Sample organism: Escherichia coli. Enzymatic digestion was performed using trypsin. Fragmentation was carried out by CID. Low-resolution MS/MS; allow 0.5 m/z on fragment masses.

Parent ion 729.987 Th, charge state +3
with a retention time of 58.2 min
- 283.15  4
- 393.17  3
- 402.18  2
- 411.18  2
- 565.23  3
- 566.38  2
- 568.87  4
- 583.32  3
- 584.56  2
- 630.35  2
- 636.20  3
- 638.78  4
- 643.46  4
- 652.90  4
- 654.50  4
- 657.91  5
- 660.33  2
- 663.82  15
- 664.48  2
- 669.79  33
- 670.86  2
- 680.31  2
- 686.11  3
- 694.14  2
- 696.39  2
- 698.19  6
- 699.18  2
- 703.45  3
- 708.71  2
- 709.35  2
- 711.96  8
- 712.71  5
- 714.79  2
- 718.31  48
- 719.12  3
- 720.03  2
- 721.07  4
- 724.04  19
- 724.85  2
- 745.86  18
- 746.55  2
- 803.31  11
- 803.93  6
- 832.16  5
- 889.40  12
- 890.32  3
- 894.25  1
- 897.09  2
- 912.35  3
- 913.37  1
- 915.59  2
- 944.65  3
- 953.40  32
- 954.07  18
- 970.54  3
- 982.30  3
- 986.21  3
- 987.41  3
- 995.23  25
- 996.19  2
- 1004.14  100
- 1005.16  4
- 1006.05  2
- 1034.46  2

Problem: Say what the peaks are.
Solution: y2 = 283.15 | y3-H2O = 393.17 | y5-H2O = 565.23 | y5 = 583.32 | b11++ = 638.78 | b18-H2O+++ = 663.82 | b18+++ or y12-H2O++ = 669.79 | y6 = 698.19 | y6 iso1 = 699.18 | p-H2O+++ = 724.04 | b13++ = 745.86 | b14++ = 803.31 | b16++ = 889.40 | y8 = 912.35 | y8 iso1 = 913.37 | b17++ = 953.40 | b18-H2O++ or b18-NH3++ = 995.23 | b18++ = 1004.14

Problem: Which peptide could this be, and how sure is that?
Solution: VDGLHYFSDNKDVDGDQTY
How sure: secure, 99%
Lower-ranked matches: n/a

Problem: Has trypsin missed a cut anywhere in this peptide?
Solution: 1, on the C-terminal side of K11.

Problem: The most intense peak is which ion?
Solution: Ion b18++ is the peak at m/z 1004.14: the first 18 residues (VDGLHYFSDNKDVDGDQT), charge 2+.